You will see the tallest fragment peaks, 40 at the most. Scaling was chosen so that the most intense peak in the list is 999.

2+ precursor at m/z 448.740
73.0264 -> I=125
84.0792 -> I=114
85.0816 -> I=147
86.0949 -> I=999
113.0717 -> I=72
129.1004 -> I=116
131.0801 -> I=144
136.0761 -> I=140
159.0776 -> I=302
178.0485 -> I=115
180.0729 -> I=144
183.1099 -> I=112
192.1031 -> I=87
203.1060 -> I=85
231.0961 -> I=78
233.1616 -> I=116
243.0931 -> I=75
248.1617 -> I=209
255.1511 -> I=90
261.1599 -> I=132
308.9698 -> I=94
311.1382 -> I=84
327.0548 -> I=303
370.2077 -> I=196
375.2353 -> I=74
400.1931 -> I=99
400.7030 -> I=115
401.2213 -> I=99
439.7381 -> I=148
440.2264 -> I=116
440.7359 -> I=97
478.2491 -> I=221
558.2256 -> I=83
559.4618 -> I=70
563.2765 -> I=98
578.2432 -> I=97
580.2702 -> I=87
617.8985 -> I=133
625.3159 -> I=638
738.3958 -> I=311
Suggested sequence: GTIFTETK [very strong, 99%]
Mods: none
Chemical formula: C40H65N9O14
Bond coverage: 4 of 7
Residues whose order the peaks leave open: G1-T2, T5-E6, T7-K8
What each peak is: 86.0949 L/I immonium, 625.3159 y5, 738.3958 y6, 159.0776 b2, 478.2491 y4, 248.1617 y2, 439.7381 parent-H2O²⁺, 131.0801 a2, 261.1599 internal IF, 440.2264 parent-NH3²⁺, 129.1004 y1-H2O, 84.0792 K-NH3 immonium, 401.2213 b4-H2O, 231.0961 internal TE

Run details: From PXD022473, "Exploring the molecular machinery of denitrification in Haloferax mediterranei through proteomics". Sample: Haloferax mediterranei ATCC 33500. Recorded for this sample: strain: R-4 (ATCC 33500); material: membrane fraction (detergent micelles); genotype: wild type; treatment: anaerobic with 50 mM nitrate (denitrifying); time: 6 days anaerobic incubation; medium: 20% salt water with 0.5% yeast extract; extract: Triton X-100 solubilised membrane proteins; method: reversed-phase peptide LC, positive ESI QTOF, Auto MS/MS. Protease for the digest: trypsin. The method of fragmentation was CID.